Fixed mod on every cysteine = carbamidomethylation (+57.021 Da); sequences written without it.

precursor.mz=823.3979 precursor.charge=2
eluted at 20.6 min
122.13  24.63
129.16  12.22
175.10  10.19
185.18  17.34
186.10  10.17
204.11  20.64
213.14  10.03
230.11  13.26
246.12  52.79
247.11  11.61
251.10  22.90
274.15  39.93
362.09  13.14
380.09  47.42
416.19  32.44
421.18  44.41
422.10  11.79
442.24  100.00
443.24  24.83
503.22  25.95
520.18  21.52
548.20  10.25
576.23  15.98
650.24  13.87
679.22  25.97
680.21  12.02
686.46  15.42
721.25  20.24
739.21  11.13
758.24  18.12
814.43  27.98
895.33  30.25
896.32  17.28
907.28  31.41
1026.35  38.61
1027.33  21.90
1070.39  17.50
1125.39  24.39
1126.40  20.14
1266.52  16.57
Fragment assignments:
y1 175.10
y2 or a2 246.12
b2 274.15
y7++ 380.09
b3 421.18
b3 M+1 422.10
y4 442.24
y4 M+1 443.24
b4 520.18
y12++ 686.46
y7 758.24
y8 895.33
y8 M+1 896.32
y9 1026.35
y9 M+1 1027.33
b9-H2O 1070.39
y10 1125.39
y10 M+1 1126.40
Likeliest peptide: CIFVVMHSNDPVAR isolated at M+1
Probability: 75%

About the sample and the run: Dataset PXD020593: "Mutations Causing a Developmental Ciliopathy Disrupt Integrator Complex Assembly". The study's record names Drosophila melanogaster and Homo sapiens. Sample conditions: strain: S2. For digestion, trypsin was used. Data were collected on Orbitrap Fusion. Fragment tolerance: 0.5 m/z.